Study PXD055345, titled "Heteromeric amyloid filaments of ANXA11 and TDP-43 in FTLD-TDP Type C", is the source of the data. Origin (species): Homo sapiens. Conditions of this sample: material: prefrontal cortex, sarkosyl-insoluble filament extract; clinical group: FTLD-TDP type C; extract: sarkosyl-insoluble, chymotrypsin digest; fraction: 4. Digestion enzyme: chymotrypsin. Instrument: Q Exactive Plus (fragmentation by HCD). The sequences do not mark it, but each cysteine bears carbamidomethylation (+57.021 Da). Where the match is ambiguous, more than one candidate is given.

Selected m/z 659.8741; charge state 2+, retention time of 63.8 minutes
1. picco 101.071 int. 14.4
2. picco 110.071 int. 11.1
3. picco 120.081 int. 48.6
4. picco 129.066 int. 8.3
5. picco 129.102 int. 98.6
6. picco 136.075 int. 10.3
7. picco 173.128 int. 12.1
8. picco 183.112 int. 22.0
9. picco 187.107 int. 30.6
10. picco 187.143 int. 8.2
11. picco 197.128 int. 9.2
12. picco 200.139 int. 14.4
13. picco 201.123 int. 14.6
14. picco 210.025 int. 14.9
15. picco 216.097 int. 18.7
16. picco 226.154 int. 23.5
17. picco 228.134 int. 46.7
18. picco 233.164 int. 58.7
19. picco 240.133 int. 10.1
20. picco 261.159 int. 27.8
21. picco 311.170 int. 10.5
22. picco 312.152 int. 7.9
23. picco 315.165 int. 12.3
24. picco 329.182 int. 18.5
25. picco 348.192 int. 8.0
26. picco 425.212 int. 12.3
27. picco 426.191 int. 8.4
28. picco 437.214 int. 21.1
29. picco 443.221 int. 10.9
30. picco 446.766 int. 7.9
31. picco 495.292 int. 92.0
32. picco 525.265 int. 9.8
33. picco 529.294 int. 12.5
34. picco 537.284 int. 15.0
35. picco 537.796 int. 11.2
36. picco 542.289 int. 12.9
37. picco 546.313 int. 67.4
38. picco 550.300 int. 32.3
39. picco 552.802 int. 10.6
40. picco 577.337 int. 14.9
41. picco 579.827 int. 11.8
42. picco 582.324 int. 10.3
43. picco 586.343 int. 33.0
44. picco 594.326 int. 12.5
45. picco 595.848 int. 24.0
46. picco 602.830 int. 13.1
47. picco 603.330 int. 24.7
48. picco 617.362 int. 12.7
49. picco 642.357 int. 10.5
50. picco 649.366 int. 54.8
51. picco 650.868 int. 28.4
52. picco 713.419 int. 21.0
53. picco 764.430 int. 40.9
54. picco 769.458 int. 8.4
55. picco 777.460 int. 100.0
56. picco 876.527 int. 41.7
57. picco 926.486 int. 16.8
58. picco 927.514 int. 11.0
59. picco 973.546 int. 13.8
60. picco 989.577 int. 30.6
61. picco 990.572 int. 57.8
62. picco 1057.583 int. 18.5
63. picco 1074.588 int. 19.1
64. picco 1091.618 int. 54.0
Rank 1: GAVTNVKVIRDF
Certainty: 99%
Close rivals: none close
Mods: none | Theoretical neutral mass: 1317.7405 Da | Intensity explained: 53% | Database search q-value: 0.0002 | Order taken from the database: G1-A2, R10-D11
Peak assignments: 777.460: y6, 546.313: y9++, 990.572: y8, 649.366: y5, 1091.618: y9, 120.081: imm F, 228.134: b3, 876.527: y7, 550.300: y4, 650.868: precursor-H2O++, 595.848: y10++, 183.112: internal VT-H2O, 437.214: y3, 1074.588: y9-NH3, 216.097: internal TN, 329.182: b4, 577.337: b11++, 201.123: internal VT, 101.071: a2, 200.139: a3, 973.546: y8-NH3, 542.289: b6, 315.165: internal VTN, 425.212: b5-H2O, 173.128: internal VT-CO, 537.796: y9-NH3++, 443.221: b5, 311.170: b4-H2O, 525.265: b6-NH3, 769.458: b8, 129.066: b2